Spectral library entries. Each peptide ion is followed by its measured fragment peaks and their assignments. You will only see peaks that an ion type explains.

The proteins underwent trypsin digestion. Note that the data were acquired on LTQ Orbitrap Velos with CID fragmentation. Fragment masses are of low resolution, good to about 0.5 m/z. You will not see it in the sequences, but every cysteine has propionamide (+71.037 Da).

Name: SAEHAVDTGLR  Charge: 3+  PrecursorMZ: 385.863
131.1  10 <a2>
159.0  19 <b2>
175.1  11 <y1>
281.2  9 <y5++>
298.2  21 <b6++>
345.3  26 <y3>
355.7  38 <b7++>
366.2  6 <y7++>
406.3  15 <b8++>
446.3  24 <y4>
490.4  88 <y9-H2O++>
496.2  6 <b5>
499.4  100 <y9++>
561.3  31 <y5>
595.4  12 <b6>
710.3  8 <b7>
Confidence in the match: 99%